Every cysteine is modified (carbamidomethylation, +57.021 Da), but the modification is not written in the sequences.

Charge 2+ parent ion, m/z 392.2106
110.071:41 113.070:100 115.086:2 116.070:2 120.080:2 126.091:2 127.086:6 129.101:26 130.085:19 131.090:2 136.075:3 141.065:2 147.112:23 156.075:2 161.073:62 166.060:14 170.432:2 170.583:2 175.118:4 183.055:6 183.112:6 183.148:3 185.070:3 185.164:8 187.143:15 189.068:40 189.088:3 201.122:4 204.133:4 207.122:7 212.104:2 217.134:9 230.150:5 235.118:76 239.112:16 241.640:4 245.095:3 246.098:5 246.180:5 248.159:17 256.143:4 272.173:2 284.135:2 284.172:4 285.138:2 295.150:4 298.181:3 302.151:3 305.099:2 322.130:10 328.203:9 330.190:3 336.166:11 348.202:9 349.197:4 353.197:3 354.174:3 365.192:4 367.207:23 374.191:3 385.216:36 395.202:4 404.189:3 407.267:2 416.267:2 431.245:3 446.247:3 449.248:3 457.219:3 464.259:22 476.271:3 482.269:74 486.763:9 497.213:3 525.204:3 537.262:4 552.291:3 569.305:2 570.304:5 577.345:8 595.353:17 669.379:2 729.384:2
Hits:
1) GMLPHTK (probable)
Monoisotopic mass: 782.4109 Da | Matched intensity: 62% | Precursor neutral mass: 782.407 Da | Order not shown by the fragments: G1-M2
Interpreted peaks: {"147.112": "y1", "248.159": "y2", "385.216": "y3", "482.269": "y4", "241.640": "y4++", "595.353": "y5", "298.181": "y5++", "189.068": "b2", "302.151": "b3", "129.101": "y1-H2O", "130.085": "y1-NH3", "230.150": "y2-H2O", "367.207": "y3-H2O", "464.259": "y4-H2O", "577.345": "y5-H2O", "161.073": "a2", "207.122": "int PH-CO", "235.118": "int PH", "239.112": "int HT", "336.166": "int PHT", "348.202": "int LPH", "449.248": "int LPHT", "110.071": "immonium H", "131.090": "y1-NH3 isotope"}

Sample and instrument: Peptides were generated by digestion with trypsin. Fragmentation: HCD; instrument: Orbitrap Exploris 480.